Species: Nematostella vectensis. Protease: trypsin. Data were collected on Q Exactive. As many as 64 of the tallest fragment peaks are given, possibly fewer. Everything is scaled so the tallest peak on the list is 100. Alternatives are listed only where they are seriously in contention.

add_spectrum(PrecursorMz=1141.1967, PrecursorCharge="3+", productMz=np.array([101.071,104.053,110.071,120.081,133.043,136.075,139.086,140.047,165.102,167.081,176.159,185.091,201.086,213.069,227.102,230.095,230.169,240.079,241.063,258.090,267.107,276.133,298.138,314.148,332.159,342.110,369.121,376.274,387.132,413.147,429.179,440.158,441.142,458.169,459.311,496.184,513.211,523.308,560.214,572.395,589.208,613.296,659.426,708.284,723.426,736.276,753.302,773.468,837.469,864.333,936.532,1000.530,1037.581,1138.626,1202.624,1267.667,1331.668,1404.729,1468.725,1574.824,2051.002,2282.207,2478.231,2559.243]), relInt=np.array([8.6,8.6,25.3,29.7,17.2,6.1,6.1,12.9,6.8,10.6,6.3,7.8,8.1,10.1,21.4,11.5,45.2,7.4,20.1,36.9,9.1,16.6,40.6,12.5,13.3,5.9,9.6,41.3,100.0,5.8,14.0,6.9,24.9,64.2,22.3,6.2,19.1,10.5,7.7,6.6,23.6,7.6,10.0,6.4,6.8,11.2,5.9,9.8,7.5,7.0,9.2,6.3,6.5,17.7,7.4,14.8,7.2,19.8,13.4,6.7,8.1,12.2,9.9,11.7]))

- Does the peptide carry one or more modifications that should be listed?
  Affirmative: carbamidomethylation on C1, oxidation on M27 and a TMT 6/10/11-plex tag on K28.

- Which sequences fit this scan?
  #1 C[+57.0215]PEAMFQPSFLGMESAGIHETTYNSIM[+15.9949]K[+229.1629] (prob. 99%)

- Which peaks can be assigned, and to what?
  imm Q at 101.071; imm M at 104.053; imm H at 110.071; imm F at 120.081; a1 at 133.043; imm Y at 136.075; int PS-H2O at 167.081; int PS at 185.091; int EA at 201.086; int PE at 227.102; a2 at 230.095; cleaved tag at 230.169; b2-H2O at 240.079; b2 at 258.090; int HE at 267.107; int FQ at 276.133; int PEA at 298.138; int PSF-H2O at 314.148; int PSF at 332.159; b3-H2O at 369.121; y1 at 376.274; b3 at 387.132; int PEAM at 429.179; b4-H2O at 440.158; b4 at 458.169; y2-CH4SO at 459.311; y2 at 523.308; y3-CH4SO at 572.395; b5 at 589.208; y4-CH4SO at 659.426; a6 at 708.284; y4 at 723.426; b6 at 736.276; y5-CH4SO at 773.468; y5 at 837.469; b7 at 864.333; y6-CH4SO at 936.532; y6 at 1000.530; y7-CH4SO at 1037.581; y8-CH4SO at 1138.626; y8 at 1202.624; y9-CH4SO at 1267.667; y9 at 1331.668; y10-CH4SO at 1404.729; y10 at 1468.725; y12-CH4SO at 1574.824